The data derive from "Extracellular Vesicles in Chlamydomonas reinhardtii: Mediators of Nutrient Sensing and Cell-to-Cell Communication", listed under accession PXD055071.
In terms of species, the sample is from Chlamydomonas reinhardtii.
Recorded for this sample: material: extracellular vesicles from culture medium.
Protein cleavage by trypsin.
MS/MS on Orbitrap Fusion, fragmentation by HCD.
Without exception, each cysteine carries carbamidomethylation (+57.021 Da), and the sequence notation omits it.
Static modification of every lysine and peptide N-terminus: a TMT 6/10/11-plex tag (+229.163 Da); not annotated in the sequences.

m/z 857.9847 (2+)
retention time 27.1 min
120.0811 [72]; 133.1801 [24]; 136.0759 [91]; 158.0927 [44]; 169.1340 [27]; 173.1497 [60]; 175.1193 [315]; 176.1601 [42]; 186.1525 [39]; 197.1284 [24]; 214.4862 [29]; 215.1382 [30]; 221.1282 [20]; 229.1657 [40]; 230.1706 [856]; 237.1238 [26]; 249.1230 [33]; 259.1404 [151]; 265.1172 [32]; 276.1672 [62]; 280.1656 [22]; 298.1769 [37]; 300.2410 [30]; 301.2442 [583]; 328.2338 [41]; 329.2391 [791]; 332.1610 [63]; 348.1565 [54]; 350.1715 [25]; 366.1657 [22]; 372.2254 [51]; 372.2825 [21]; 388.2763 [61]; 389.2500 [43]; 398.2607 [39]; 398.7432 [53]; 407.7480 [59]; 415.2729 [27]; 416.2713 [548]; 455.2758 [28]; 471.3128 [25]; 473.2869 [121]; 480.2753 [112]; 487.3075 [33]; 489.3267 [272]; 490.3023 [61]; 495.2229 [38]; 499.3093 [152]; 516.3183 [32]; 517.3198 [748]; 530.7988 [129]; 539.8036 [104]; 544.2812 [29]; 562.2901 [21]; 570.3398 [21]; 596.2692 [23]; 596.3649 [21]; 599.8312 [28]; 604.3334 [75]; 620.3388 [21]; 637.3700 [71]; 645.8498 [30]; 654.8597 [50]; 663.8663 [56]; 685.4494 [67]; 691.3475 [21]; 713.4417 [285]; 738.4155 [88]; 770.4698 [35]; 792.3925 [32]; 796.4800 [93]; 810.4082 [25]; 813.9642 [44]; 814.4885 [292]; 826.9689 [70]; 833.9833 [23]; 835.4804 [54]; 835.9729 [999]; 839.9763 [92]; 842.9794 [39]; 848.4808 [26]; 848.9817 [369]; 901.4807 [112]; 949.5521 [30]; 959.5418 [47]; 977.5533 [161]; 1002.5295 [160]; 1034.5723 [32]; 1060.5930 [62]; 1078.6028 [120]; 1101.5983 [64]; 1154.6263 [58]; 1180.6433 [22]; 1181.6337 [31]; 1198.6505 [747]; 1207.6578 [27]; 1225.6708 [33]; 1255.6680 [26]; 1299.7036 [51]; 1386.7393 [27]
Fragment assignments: 175.12 y1 | 276.17 y2 | 389.25 y3 | 490.30 y4 | 637.37 y5 | 738.42 y6 | 901.48 y7 | 1002.53 y8 | 1101.60 y9 | 1198.65 y10 | 599.83 y10^2 | 1299.70 y11 | 1386.74 y12 | 329.24 b1 | 416.27 b2 | 517.32 b3 | 713.44 b5 | 814.49 b6 | 977.55 b7 | 1078.60 b8 | 1225.67 b9 | 158.09 y1-NH3 | 259.14 y2-NH3 | 372.23 y3-NH3 | 620.34 y5-NH3 | 1180.64 y10-H2O | 1181.63 y10-NH3 | 398.26 b2-H2O | 499.31 b3-H2O | 596.36 b4-H2O | 796.48 b6-H2O | 959.54 b7-H2O | 1060.59 b8-H2O | 1207.66 b9-H2O | 301.24 a1 | 388.28 a2 | 489.33 a3 | 685.45 a5 | 949.55 a7 | 848.98 precursor-H2O^2 | 169.13 internal-PV-CO | 197.13 internal-PV | 215.14 internal-TI | 221.13 internal-TF-CO | 237.12 internal-TY-CO | 249.12 internal-TF | 265.12 internal-TY | 280.17 internal-TPV-H2O | 298.18 internal-TPV | 332.16 internal-TFT-H2O | 348.16 internal-TYT-H2O | 350.17 internal-TFT | 366.17 internal-TYT | 562.29 internal-PVTYT | 120.08 imm(F) | 136.08 imm(Y) | 230.17 tag ion
Rank 1: VSTPVTYTFTITR
How sure: 99%
Not ruled out: n/a
Modified residues: only the fixed ones; Molecular formula: C76[13C]4H128N17[15N]O23; Monoisotopic mass: 1713.9504 Da; Intensity explained: 74%; Order not shown by the fragments: none